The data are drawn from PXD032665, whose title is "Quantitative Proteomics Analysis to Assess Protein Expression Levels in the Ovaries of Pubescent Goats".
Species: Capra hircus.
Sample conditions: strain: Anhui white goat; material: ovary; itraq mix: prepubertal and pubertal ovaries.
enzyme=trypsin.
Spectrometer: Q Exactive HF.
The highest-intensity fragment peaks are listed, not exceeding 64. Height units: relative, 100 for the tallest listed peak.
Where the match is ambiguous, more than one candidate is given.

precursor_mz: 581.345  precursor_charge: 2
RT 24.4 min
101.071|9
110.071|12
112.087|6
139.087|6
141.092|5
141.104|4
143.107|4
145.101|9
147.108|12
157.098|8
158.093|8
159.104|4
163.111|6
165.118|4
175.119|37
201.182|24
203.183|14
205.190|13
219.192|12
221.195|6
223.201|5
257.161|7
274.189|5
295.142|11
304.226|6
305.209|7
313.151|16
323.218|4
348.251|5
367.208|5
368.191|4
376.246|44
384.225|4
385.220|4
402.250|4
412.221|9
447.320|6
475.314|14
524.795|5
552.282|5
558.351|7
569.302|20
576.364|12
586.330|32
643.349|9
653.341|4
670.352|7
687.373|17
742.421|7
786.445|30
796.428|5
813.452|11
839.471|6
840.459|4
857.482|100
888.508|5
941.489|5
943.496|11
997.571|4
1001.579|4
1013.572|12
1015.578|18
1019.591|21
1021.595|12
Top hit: (itraq8)-AVTPSQVR, very strong
Mods: an iTRAQ 8-plex tag on the N-terminus | Chemical formula: C43[13C]7H88N15[15N]O15 | Intensity explained: 43% | Backbone bonds with an ion: 6 of 7 | Measured neutral mass: 1160.675 Da
Ion assignments:
175.119  y1
274.189  y2
402.250  y3
586.330  y5
687.373  y6
786.445  y7
376.246  b1
475.314  b2
576.364  b3
888.508  b6
158.093  y1-NH3
257.161  y2-NH3
385.220  y3-NH3
569.302  y5-NH3
670.352  y6-NH3
558.351  b3-H2O
348.251  a1
447.320  a2
295.142  int PSQ-H2O
313.151  int PSQ
412.221  int PSQV
101.071  imm(Q)
112.087  imm(R-NH3)